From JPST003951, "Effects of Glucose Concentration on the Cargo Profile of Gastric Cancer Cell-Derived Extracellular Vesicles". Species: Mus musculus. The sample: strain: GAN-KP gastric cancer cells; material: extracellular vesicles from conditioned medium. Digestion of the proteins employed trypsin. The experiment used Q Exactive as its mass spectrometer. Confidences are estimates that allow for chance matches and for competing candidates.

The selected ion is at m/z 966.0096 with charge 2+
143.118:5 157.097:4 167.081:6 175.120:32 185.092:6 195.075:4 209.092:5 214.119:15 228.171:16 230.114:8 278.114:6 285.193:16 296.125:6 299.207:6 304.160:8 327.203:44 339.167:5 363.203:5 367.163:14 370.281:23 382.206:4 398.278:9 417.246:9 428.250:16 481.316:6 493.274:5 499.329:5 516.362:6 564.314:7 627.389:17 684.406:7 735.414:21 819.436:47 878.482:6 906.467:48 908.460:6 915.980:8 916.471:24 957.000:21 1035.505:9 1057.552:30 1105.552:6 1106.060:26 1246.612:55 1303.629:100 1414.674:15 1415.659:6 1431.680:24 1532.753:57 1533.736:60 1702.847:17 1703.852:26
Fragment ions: 1303.63 (y12); 1532.75 (y14); 1246.61 (y11); 906.47 (y8); 819.44 (y7); 175.12 (y1); 1703.85 (y16 isotope); 1431.68 (y13); 370.28 (a4); 957.00 (precursor-NH3++); 1702.85 (y16); 627.39 (b6); 285.19 (b3); 228.17 (b2); 1414.67 (y13-NH3); 1035.51 (y9); 417.25 (y3); 398.28 (b4); 915.98 (y17++); 304.16 (y2); 230.11 (internal TQ); 564.31 (y4); 684.41 (b7); 299.21 (internal KGI); 167.08 (internal SP-H2O); 185.09 (internal SP); 481.32 (b5-H2O); 878.48 (b9-NH3); 499.33 (b5); 157.10 (internal SP-CO)
Plausible peptides:
1. VKGITQGPNESPSAFLER at M+1, 90%
Modifications: none
Monoisotopic mass: 1928.9956 Da
Matched intensity: 66%
Bonds covered: 14 of 17
Measured neutral mass: 1930.005 Da (M+1 peak)